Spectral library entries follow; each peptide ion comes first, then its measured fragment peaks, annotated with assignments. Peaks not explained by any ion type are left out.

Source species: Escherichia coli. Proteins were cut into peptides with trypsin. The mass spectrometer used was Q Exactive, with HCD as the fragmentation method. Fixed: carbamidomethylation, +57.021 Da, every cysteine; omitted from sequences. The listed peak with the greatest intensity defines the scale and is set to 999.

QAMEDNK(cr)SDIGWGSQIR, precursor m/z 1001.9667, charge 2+
'101.071' '50' (a1)
'102.056' '39' (immonium E)
'104.053' '219' (immonium M)
'172.108' '184' (a2)
'175.119' '311' (y1)
'182.093' '153' (b2-H2O)
'183.077' '38' (b2-NH3)
'200.103' '300' (b2)
'261.091' '138' (internal ME)
'271.178' '23' (y2-NH3)
'288.203' '113' (y2)
'311.171' '68' (internal NK(cr))
'313.133' '42' (b3-H2O)
'314.116' '221' (b3-NH3)
'331.143' '182' (b3)
'341.110' '36' (internal EDN-H2O)
'359.121' '38' (internal EDN)
'381.180' '24' (internal K(cr)SD-H2O)
'399.189' '31' (internal K(cr)SD)
'416.261' '100' (y3)
'426.200' '68' (internal DNK(cr))
'442.176' '74' (b4-H2O)
'443.160' '52' (b4-NH3)
'460.187' '46' (b4)
'490.163' '37' (internal MEDN)
'503.295' '119' (y4)
'513.233' '32' (internal DNK(cr)S)
'557.202' '147' (b5-H2O)
'558.192' '55' (b5-NH3)
'560.316' '626' (y5)
'575.215' '33' (b5)
'671.244' '46' (b6-H2O)
'672.233' '63' (b6-NH3)
'689.251' '44' (b6)
'729.364' '24' (y6-NH3)
'746.395' '220' (y6)
'786.395' '35' (y7-NH3)
'803.416' '999' (y7)
'868.350' '288' (b7-NH3)
'916.500' '444' (y8)
'992.964' '298' (precursor-H2O++)
'1031.529' '335' (y9)
'1069.427' '68' (b9-H2O)
'1100.544' '30' (y10-H2O)
'1101.551' '34' (y10-H2O iso1)
'1118.560' '666' (y10)
'1182.512' '14' (b10-H2O)
'1314.681' '183' (y11)
'1411.705' '30' (y12-NH3)
'1428.726' '176' (y12)
'1543.751' '162' (y13)
'1655.773' '26' (y14-NH3)
'1672.804' '111' (y14)
'1803.832' '67' (y15)
How sure: 0.99